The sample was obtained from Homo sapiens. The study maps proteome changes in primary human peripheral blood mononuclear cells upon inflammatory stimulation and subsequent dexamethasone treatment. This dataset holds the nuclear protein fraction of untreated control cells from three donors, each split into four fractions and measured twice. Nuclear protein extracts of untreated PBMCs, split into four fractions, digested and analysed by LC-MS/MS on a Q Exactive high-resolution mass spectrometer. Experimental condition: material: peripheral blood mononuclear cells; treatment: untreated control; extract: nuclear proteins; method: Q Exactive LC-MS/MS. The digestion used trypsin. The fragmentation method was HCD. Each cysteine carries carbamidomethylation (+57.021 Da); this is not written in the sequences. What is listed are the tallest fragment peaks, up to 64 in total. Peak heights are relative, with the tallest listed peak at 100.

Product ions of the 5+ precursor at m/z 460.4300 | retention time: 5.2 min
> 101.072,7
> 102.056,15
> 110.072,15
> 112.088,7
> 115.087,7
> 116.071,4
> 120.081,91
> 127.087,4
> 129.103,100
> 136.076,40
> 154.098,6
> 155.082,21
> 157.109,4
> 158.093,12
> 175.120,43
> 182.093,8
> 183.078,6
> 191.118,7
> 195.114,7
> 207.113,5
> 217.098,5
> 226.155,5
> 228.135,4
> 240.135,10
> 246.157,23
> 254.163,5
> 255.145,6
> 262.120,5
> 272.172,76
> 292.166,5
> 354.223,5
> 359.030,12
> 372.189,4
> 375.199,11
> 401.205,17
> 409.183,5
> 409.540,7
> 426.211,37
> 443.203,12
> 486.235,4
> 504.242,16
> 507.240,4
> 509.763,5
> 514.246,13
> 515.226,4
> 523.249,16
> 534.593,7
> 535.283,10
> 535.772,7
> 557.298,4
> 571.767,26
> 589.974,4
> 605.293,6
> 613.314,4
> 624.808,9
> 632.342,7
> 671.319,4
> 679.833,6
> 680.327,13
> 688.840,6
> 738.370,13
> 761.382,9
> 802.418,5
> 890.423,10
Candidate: QAFNAYKVQTEKEEKEEAR [strong]
PTMs: none
Elemental formula: C99H156N28O35
Monoisotopic mass: 2297.1288 Da
Precursor error: -6.6 ppm
Intensity explained: 49%
Backbone bonds with an ion: 13 of 18
Protein's organism: Homo sapiens
Residues the ladder does not order: Q1-N4, A5-Y6, T10-E11
Identified fragments: 101.072 = a1 | 102.056 = E immonium | 112.088 = R-NH3 immonium | 120.081 = F immonium | 136.076 = Y immonium | 157.109 = y1-H2O | 158.093 = y1-NH3 | 175.120 = y1 | 182.093 = b2-H2O | 183.078 = b2-NH3 | 228.135 = int VQ | 246.157 = y2 | 262.120 = int FN | 292.166 = int YK | 372.189 = y6-H2O(2+) | 375.199 = y3 | 443.203 = b4-H2O | 486.235 = y4-H2O | 504.242 = y4 | 509.763 = y8(2+) | 514.246 = b5-H2O | 515.226 = b5-NH3 | 535.283 = y13(3+) | 613.314 = y15(3+) | 624.808 = y10(2+) | 632.342 = y5 | 679.833 = y11-H2O(2+) | 680.327 = y11-NH3(2+) | 688.840 = y11(2+) | 738.370 = y12(2+) | 761.382 = y6 | 802.418 = y13(2+) | 890.423 = y7